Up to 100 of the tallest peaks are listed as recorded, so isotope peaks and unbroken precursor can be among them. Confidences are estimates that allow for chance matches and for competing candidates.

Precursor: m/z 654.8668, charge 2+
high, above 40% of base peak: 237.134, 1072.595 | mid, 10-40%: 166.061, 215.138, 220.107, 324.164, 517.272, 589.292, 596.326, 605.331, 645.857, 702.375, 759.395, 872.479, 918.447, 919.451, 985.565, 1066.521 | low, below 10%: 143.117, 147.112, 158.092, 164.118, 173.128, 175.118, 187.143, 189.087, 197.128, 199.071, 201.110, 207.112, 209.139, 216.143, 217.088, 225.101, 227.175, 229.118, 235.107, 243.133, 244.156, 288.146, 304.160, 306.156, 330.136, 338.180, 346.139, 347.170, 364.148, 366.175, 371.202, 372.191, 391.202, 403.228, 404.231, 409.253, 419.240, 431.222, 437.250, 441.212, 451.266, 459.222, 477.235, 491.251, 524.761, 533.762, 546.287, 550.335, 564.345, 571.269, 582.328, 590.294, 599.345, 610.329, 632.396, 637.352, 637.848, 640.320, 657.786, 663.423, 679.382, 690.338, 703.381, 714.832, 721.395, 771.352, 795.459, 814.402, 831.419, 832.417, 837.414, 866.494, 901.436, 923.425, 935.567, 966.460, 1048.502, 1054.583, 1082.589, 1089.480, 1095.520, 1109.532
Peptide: VHSLLLEGLGDR, 0.99
Modified residues: none
Elemental formula: C57H97N17O18
Monoisotopic mass: 1307.7197 Da
Precursor error: -0.5 ppm
Share of listed intensity explained: 54%
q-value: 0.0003
Residues the ladder does not order: G8-L9, G10-D11
Annotated peaks: 158.09 = y1-NH3, 175.12 = y1, 209.14 = a2, 227.18 = LL internal, 237.13 = b2, 306.16 = b3-H2O, 324.16 = b3, 330.14 = y3-NH3, 338.18 = HSL internal, 347.17 = y3, 371.20 = y7-H2O^2+, 409.25 = a4, 419.24 = b4-H2O, 437.25 = b4, 451.27 = HSLL internal, 517.27 = y5, 550.34 = b5, 596.33 = y11-H2O^2+, 605.33 = y11^2+, 645.86 = precursor-H2O^2+, 663.42 = b6, 759.40 = y7, 872.48 = y8, 985.57 = y9, 1054.58 = y10-H2O, 1072.60 = y10
Apparently also in the isolation window: ELFSEIGEVER (2+), giving 243.13 = b2, 304.16 = y2, 403.23 = y3, 477.24 = b4, 589.29 = y5, 702.38 = y6, 831.42 = y7, 918.45 = y8

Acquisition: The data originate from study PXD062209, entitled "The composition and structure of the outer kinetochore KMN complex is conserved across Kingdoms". The origin of the sample is Arabidopsis thaliana. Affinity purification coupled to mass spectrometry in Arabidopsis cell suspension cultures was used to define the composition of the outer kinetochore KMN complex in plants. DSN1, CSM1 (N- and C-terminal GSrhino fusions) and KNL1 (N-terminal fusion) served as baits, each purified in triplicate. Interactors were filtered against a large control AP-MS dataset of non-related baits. Conditions of this sample: material: cell suspension culture; extract: GSrhino affinity purification, on-bead digest. Proteolysis: trypsin. MS instrument: Q Exactive.